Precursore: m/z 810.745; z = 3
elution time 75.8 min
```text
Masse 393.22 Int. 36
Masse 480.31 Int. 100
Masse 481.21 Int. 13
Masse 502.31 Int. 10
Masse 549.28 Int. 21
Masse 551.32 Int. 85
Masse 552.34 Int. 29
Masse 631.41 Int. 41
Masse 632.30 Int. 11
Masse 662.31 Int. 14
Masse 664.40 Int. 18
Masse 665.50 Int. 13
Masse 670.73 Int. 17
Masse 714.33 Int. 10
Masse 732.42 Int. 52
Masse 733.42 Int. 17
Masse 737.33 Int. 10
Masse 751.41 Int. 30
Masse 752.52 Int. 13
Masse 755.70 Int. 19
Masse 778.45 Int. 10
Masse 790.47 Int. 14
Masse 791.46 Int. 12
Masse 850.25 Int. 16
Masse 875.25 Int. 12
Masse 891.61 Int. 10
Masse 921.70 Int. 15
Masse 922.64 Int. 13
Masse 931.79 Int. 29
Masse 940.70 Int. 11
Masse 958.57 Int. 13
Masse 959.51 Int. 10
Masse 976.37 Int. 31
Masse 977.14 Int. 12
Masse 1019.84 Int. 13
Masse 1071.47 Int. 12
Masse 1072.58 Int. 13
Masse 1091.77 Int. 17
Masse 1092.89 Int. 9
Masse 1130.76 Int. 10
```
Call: MC[Carbamidomethyl]PIETPEGPNIGLIGSLASFAR (almost certain, 99%)
Modifications: carbamidomethylation on C2
Elemental formula: C106H172N28O33S2
Calculated mass: 2429.2083 Da
Bonds covered: 11 of 22
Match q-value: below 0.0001
Stretches of unproven order: M1-I4, P7-E8, G9-I12, G13-L14, I15-G16, F21-R23
Peak identities: 393.22 = y3 | 480.31 = y4 | 481.21 = y4 isotope | 502.31 = b4 | 551.32 = y5 | 552.34 = y5 isotope | 631.41 = b5 | 632.30 = b5 isotope | 664.40 = y6 | 670.73 = b12++ | 714.33 = b6-H2O | 732.42 = b6 | 733.42 = b6 isotope | 737.33 = y15++ | 751.41 = y7 | 752.52 = y7 isotope | 755.70 = b14++ | 790.47 = y8-H2O | 850.25 = y17++ | 921.70 = y9 | 940.70 = b18++ | 958.57 = b8 | 959.51 = b8 isotope | 976.37 = b19++ | 1019.84 = b20++ | 1091.77 = y11 | 1092.89 = y11 isotope

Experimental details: The material is from Cutibacterium granulosum DSM 20700. Protease for the digest: trypsin. Mass spectrometer: Orbitrap Fusion Lumos. Fragmentation method: CID. Fragment masses are of low resolution, good to about 0.5 m/z.